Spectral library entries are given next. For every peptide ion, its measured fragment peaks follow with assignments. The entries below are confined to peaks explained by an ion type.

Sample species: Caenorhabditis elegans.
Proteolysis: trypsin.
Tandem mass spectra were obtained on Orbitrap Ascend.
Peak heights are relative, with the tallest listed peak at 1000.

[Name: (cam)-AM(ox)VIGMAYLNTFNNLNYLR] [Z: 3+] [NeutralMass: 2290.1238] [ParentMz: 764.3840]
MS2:
	120.081 <253> imm(F)
	136.076 <599> imm(Y)
	175.119 <351> y1+
	228.135 <103> internal-LN
	260.105 <108> internal-GMA
	276.101 <378> b2+
	288.203 <200> y2+
	375.170 <424> b3+
	451.267 <172> y3+
	488.253 <177> b4+
	545.275 <287> b5+
	565.308 <455> y4+
	676.315 <314> b6+
	678.394 <199> y5+
	683.353 <135> b7-CH4SO+
	747.351 <638> b7+
	792.437 <365> y6+
	882.427 <108> a8+
	889.449 <125> y7-NH3+
	906.479 <1000> y7+
	910.413 <331> b8+
	1053.549 <680> y8+
	1137.572 <121> y9-NH3+
	1154.594 <348> y9+
	1250.621 <159> y10-H2O+
	1251.613 <387> y10-NH3+
	1268.638 <600> y10+
	1364.708 <99> y11-NH3+
END
Posterior probability: 90%